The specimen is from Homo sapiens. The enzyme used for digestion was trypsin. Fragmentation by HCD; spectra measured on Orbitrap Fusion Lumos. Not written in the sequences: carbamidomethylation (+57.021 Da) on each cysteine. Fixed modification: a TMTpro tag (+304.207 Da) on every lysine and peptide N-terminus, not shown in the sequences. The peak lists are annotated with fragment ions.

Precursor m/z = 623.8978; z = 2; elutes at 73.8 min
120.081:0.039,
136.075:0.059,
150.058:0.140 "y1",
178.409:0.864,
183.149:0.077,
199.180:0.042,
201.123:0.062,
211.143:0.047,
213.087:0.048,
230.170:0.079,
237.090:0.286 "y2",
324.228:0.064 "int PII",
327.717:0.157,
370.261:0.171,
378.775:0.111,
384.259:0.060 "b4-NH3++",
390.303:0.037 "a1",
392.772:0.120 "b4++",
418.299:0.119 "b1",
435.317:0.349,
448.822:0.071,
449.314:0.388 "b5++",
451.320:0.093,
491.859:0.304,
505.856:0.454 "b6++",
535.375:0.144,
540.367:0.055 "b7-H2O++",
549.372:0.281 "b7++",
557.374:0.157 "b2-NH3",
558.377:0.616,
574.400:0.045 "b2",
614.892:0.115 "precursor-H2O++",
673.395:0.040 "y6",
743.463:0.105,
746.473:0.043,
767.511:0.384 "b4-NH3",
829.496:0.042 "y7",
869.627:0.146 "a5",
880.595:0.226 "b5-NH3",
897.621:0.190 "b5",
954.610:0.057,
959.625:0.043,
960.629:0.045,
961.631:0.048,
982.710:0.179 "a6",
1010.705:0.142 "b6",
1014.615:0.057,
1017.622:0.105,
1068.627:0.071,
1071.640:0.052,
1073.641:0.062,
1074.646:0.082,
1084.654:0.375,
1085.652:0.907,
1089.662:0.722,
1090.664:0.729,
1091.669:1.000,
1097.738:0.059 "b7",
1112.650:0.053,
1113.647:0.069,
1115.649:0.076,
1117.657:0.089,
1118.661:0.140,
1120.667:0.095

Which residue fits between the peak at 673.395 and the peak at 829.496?
It works out to 156.101, which fits arginine (R) (residue mass 156.101).

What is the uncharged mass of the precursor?
1245.781 Da, where the mass equals 2 times (m/z − 1.00728).

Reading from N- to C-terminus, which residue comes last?
Methionine, written M.

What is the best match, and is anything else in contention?
LRPIIISM
Confidence: high

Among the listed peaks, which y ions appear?
y1, y2, y6 and y7.

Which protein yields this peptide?
Integrin alpha-3 (ITGA3, P26006), residues 565 to 572.

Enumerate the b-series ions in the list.
b1, b2, b4, b5, b6 and b7.